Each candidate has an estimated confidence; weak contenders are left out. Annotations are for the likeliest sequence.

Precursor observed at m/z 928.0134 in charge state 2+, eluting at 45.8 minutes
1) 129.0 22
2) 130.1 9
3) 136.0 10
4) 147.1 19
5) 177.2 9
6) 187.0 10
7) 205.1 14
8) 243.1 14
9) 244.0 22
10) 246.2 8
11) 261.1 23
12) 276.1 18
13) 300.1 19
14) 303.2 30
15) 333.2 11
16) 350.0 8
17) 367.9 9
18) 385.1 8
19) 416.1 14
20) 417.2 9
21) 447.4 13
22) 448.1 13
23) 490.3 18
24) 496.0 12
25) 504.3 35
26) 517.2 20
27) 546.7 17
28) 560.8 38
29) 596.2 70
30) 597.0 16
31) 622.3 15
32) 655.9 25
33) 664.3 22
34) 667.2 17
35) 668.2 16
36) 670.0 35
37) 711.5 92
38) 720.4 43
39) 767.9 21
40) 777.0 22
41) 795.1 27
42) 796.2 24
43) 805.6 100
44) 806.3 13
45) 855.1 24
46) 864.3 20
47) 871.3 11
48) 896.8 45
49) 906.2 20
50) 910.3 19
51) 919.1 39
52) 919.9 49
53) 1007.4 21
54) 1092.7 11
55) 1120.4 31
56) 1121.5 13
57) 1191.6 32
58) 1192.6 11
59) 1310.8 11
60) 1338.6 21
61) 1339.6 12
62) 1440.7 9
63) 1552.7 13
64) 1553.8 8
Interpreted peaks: 129.0 -> y1-H2O, 147.1 -> y1, 246.2 -> y2, 300.1 -> b3, 303.2 -> y3, 416.1 -> y4, 504.3 -> b9++, 517.2 -> y5, 560.8 -> b10++, 596.2 -> b11++, 664.3 -> y6, 670.0 -> b12++, 720.4 -> b13++, 777.0 -> b14++, 805.6 -> b15++, 806.3 -> b7-NH3, 855.1 -> b16++, 919.1 -> precursor-H2O++, 919.9 -> precursor-NH3++, 1007.4 -> b9, 1120.4 -> b10, 1121.5 -> b10 13C, 1191.6 -> b11, 1192.6 -> b11 13C, 1338.6 -> b12, 1339.6 -> b12 13C, 1552.7 -> b14, 1553.8 -> b14 13C
Candidate: NGQTREHALLAFTLGVK [confident, 99%]
Mods: none
Formula: C82H135N25O24
Theoretical neutral mass: 1854.0112 Da
Share of listed intensity explained: 55%
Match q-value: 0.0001

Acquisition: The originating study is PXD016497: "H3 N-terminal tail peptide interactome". Source species: Xenopus laevis. The study asks why the histone variant H3.3, and in particular its serine 31, is required for Xenopus gastrulation. Biotinylated H3.3 N-terminal tail peptides (wild type, S31A, phospho-mimic S31D) were used as baits in pull-downs from interphase or mitotic Xenopus egg extracts to identify proteins attracted or repelled by the S31 change. Sample conditions: material: egg extract; extract: biotinylated H3.3 N-terminal tail peptide pull-down, streptavidin beads. The digesting enzyme was trypsin. Acquisition: HCD on Orbitrap Fusion. Expect fragment mass errors of up to 0.5 m/z.